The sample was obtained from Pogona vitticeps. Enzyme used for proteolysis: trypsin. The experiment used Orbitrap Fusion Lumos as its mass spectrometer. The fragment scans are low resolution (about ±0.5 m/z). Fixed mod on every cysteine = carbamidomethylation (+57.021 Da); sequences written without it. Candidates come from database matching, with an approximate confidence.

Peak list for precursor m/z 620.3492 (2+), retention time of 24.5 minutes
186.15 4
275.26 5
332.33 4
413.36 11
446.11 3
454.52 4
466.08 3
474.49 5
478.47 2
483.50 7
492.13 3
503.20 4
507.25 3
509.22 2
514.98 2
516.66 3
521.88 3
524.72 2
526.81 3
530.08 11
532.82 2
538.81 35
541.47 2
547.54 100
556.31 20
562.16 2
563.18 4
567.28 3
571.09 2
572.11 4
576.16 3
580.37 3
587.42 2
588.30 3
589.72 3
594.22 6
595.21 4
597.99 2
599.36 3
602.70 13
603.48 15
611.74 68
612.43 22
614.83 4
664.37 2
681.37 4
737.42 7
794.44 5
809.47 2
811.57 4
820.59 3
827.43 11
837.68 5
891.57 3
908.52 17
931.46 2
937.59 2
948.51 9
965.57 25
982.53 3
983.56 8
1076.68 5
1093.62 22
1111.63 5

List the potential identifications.
KQRPINGNGKQ
Certainty: very strong

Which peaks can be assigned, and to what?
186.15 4 ?
275.26 5 y2
332.33 4 y3
413.36 11 b3
446.11 3 ?
454.52 4 ?
466.08 3 ?
474.49 5 ?
478.47 2 ?
483.50 7 ?
492.13 3 ?
503.20 4 y5
507.25 3 ?
509.22 2 ?
514.98 2 ?
516.66 3 ?
521.88 3 ?
524.72 2 ?
526.81 3 ?
530.08 11 ?
532.82 2 ?
538.81 35 ?
541.47 2 ?
547.54 100 b10 2+
556.31 20 y10 2+
562.16 2 ?
563.18 4 ?
567.28 3 ?
571.09 2 ?
572.11 4 ?
576.16 3 ?
580.37 3 ?
587.42 2 ?
588.30 3 ?
589.72 3 ?
594.22 6 ?
595.21 4 ?
597.99 2 ?
599.36 3 ?
602.70 13 ?
603.48 15 ?
611.74 68 precursor-H2O 2+
612.43 22 ?
614.83 4 ?
664.37 2 ?
681.37 4 ?
737.42 7 b6
794.44 5 b7
809.47 2 y8-H2O
811.57 4 ?
820.59 3 ?
827.43 11 y8
837.68 5 ?
891.57 3 b8-NH3
908.52 17 b8
931.46 2 ?
937.59 2 a9
948.51 9 b9-NH3
965.57 25 b9
982.53 3 ?
983.56 8 y9
1076.68 5 b10-NH3
1093.62 22 b10
1111.63 5 y10